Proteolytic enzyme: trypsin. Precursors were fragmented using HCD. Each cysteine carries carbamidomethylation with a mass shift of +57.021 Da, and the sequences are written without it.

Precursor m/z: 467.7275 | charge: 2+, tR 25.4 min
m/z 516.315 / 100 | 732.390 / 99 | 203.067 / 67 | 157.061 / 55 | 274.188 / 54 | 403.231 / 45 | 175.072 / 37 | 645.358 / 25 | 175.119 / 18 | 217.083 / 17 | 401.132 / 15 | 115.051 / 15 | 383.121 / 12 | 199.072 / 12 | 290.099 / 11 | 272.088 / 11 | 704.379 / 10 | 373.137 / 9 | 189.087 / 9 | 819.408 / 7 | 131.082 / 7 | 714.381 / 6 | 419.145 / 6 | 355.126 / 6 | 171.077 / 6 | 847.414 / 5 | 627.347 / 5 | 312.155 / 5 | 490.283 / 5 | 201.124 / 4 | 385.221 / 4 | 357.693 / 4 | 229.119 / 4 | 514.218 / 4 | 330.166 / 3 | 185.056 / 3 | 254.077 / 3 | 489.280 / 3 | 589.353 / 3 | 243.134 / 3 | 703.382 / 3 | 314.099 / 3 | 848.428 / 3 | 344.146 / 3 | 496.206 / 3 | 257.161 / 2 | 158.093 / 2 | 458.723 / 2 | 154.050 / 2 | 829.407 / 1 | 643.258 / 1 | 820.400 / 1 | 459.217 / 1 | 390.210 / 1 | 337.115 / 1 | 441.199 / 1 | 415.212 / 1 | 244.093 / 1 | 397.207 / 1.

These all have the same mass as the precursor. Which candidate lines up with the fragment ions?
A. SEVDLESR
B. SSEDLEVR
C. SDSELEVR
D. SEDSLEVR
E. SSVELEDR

It's C: SDSELEVR. b and y ions matched in the spectrum: 3 for A, 7 for B, 10 for C, 7 for D and 3 for E.

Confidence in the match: confident, 99%
Annotation: y1-NH3 (158.093), a2 (175.072), y1 (175.119), b2-H2O (185.056), int. SE-CO (189.087), int. SE-H2O (199.072), int. EV-CO (201.124), b2 (203.067), int. SE (217.083), int. EV (229.119), int. EL (243.134), y2-NH3 (257.161), b3-H2O (272.088), y2 (274.188), b3 (290.099), int. SEL-H2O (312.155), int. SEL (330.166), y6-H2O++ (357.693), y3-H2O (385.221), b4-H2O (401.132), y3 (403.231), y7-H2O++ (415.212), b4 (419.145), prec-H2O++ (458.723), prec-NH3++ (459.217), b5-H2O (514.218), y4 (516.315), y5-H2O (627.347), b6-H2O (643.258), y5 (645.358), y6-H2O (714.381), y6 (732.390), y7-H2O (829.407), y7 (847.414)